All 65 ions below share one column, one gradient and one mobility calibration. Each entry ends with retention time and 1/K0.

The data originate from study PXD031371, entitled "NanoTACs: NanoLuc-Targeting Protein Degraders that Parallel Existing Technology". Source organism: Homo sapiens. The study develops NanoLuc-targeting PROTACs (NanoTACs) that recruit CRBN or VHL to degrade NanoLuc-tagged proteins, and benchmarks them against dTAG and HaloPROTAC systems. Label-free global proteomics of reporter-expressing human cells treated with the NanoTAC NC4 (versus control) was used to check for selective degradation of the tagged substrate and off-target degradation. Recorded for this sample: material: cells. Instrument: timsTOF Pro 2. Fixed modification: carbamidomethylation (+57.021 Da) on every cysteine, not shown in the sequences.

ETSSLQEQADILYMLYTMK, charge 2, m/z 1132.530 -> 1/K0 1.212, RT 111.8 min
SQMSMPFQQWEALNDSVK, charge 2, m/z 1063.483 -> 1/K0 1.186, RT 98.5 min
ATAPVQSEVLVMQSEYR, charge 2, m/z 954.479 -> 1/K0 1.102, RT 81.6 min
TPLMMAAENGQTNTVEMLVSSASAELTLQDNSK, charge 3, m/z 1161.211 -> 1/K0 1.289, RT 112.8 min
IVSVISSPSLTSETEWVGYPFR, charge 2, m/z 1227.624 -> 1/K0 1.283, RT 106.7 min
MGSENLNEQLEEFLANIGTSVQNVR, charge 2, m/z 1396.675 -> 1/K0 1.346, RT 116.2 min
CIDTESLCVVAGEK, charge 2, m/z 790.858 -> 1/K0 1.048, RT 70.1 min
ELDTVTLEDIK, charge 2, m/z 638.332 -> 1/K0 0.911, RT 77.6 min
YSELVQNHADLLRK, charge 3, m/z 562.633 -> 1/K0 0.810, RT 52.5 min
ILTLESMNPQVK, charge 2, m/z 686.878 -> 1/K0 0.973, RT 76.5 min
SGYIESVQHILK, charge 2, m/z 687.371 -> 1/K0 1.008, RT 72.4 min
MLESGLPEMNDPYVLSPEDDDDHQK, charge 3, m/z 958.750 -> 1/K0 0.977, RT 92.0 min
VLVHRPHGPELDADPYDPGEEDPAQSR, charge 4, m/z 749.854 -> 1/K0 0.898, RT 63.7 min
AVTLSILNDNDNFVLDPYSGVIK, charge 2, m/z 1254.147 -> 1/K0 1.312, RT 109.4 min
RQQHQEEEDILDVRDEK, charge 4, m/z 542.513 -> 1/K0 0.814, RT 43.7 min
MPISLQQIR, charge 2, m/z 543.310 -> 1/K0 0.864, RT 69.9 min
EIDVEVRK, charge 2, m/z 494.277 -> 1/K0 0.814, RT 35.9 min
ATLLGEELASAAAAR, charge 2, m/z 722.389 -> 1/K0 0.997, RT 87.6 min
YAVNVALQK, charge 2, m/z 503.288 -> 1/K0 0.824, RT 53.2 min
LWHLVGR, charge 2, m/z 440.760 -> 1/K0 0.790, RT 53.5 min
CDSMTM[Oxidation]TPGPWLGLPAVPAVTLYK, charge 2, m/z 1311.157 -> 1/K0 1.318, RT 114.3 min
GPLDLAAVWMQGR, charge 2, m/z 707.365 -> 1/K0 0.969, RT 104.5 min
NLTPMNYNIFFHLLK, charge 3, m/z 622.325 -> 1/K0 0.879, RT 106.5 min
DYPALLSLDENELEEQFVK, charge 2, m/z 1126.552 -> 1/K0 1.231, RT 110.1 min
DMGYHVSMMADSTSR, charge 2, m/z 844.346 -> 1/K0 1.049, RT 61.8 min
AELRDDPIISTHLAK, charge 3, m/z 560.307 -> 1/K0 0.854, RT 58.4 min
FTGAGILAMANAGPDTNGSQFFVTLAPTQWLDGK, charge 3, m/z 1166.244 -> 1/K0 1.118, RT 115.5 min
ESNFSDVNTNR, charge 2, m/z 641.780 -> 1/K0 0.898, RT 38.3 min
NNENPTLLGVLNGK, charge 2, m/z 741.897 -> 1/K0 0.983, RT 82.4 min
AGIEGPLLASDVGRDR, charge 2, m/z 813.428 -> 1/K0 1.102, RT 65.8 min
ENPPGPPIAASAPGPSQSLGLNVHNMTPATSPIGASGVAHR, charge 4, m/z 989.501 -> 1/K0 1.135, RT 88.4 min
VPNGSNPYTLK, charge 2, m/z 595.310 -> 1/K0 0.893, RT 45.8 min
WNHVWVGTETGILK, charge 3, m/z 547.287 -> 1/K0 0.787, RT 79.5 min
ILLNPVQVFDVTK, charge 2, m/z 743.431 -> 1/K0 0.991, RT 101.9 min
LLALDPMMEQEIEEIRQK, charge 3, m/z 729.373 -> 1/K0 0.946, RT 100.3 min
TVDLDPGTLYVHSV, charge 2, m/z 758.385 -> 1/K0 1.020, RT 89.5 min
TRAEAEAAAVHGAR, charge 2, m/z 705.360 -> 1/K0 0.970, RT 12.6 min
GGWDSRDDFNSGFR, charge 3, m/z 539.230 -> 1/K0 0.768, RT 63.4 min
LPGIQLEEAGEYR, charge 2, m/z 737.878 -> 1/K0 0.990, RT 78.1 min
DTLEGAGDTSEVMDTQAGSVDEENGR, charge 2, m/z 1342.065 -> 1/K0 1.292, RT 72.0 min
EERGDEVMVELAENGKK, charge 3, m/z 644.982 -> 1/K0 0.891, RT 57.0 min
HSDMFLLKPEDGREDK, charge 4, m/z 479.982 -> 1/K0 0.772, RT 50.9 min
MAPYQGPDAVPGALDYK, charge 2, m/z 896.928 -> 1/K0 1.072, RT 79.0 min
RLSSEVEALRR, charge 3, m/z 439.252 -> 1/K0 0.758, RT 39.6 min
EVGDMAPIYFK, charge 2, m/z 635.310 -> 1/K0 0.914, RT 81.3 min
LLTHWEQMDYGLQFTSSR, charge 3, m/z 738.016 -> 1/K0 0.876, RT 92.3 min
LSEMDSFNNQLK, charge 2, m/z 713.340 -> 1/K0 0.959, RT 65.6 min
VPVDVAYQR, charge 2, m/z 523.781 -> 1/K0 0.818, RT 47.7 min
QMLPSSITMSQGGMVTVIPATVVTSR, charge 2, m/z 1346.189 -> 1/K0 1.335, RT 103.1 min
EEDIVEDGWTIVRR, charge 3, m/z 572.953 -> 1/K0 0.836, RT 85.2 min
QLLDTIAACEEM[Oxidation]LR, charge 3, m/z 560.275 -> 1/K0 0.763, RT 99.2 min
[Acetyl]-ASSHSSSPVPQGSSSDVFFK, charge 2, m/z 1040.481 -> 1/K0 1.184, RT 73.8 min
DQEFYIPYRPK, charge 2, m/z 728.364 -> 1/K0 0.985, RT 71.2 min
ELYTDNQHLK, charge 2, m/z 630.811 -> 1/K0 0.927, RT 37.6 min
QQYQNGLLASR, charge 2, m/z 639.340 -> 1/K0 0.929, RT 47.8 min
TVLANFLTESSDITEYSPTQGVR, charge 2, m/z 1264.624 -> 1/K0 1.291, RT 103.9 min
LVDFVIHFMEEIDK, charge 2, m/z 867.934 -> 1/K0 1.104, RT 112.1 min
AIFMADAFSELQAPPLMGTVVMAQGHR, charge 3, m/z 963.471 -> 1/K0 1.183, RT 110.6 min
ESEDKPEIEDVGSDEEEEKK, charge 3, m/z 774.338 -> 1/K0 0.981, RT 43.6 min
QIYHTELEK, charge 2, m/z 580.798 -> 1/K0 0.910, RT 51.6 min
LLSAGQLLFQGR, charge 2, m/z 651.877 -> 1/K0 0.946, RT 89.6 min
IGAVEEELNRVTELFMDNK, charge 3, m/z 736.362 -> 1/K0 0.877, RT 109.3 min
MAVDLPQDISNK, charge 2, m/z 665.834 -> 1/K0 0.936, RT 68.8 min
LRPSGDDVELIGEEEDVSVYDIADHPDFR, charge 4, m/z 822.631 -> 1/K0 0.981, RT 96.8 min
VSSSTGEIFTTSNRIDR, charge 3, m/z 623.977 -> 1/K0 0.843, RT 56.6 min